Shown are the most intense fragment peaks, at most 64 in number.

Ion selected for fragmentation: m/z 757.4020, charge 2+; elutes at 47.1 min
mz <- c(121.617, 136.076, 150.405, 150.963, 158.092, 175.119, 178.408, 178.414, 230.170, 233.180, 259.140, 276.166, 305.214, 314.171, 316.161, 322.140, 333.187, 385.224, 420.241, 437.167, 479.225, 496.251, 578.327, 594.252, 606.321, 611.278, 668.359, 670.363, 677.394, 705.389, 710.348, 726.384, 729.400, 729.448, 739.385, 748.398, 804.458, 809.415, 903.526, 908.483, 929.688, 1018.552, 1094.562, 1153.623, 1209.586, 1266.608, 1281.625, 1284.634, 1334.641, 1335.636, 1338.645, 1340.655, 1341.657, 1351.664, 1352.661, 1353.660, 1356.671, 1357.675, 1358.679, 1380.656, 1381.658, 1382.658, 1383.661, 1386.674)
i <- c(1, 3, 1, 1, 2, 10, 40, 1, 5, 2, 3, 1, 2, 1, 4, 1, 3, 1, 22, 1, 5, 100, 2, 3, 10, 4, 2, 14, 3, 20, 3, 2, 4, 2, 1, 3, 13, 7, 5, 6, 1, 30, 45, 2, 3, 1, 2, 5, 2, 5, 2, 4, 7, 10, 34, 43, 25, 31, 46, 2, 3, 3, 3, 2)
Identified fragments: y1 (175.119); y2 (276.166); y3 (333.187); y4 (496.251); y5 (611.278); y6 (710.348); y7 (809.415); y8 (908.483); y9 (1094.562); b1 (420.241); b2 (606.321); b3 (705.389); b4 (804.458); b5 (903.526); b6 (1018.552); y1-NH3 (158.092); y2-NH3 (259.140); y3-NH3 (316.161); y4-NH3 (479.225); y5-NH3 (594.252); a2 (578.327); a3 (677.394); p-H2O++ (748.398); VVD internal (314.171); YGT internal (322.140); WVV internal (385.224); DYGT internal (437.167); imm. Y (136.076); cleaved tag (305.214)
Assignment: (+304.21)-DWVVVDYGTR (almost certain)
Mods: a TMTpro tag on the N-terminus
Theoretical neutral mass: 1512.7897 Da
Mass error: -0.2 ppm
Explained intensity: 50%
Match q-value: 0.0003
Protein: Alpha-mannosidase 2 (MAN2A1, Q16706)
Protein's organism: Homo sapiens

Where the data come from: In terms of species, the sample is from Homo sapiens. Conditions of this sample: strain: HCT116; material: cell lysate; extract: soluble fraction after 48-58 °C heat gradient; multiplexed treatments: water control, O-acetyl-ADP-ribose, ADP-ribose, nicotinamide, NAD, AMP (1 mM each). The enzyme used for digestion was trypsin. Which instrument and fragmentation? Orbitrap Fusion Lumos and HCD.